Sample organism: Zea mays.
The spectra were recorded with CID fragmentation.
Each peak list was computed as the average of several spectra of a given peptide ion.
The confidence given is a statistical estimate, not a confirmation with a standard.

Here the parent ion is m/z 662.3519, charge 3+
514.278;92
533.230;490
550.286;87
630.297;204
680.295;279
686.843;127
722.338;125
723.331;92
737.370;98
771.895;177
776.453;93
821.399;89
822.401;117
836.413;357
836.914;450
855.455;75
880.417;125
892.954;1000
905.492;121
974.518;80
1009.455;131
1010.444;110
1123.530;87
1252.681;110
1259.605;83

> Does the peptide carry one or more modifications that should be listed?
Yes, the peptide bears carbamidomethylation on C15.

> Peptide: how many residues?
17 residues.

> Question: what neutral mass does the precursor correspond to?
1984.034 Da, obtained as 3 × (m/z − 1.00728).

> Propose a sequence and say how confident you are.
TVLEAVIHLESIFPC(cam)EK 0.99

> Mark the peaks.
  533.230 y4
  680.295 y5
  880.417 y7
  1009.455 y8
  1259.605 y10
  630.297 y10^2
  686.843 y11^2
  771.895 y13^2
  836.413 y14^2
  892.954 y15^2
  514.278 b5
  855.455 b15^2
  836.914 y14^2+i
  1010.444 y8+i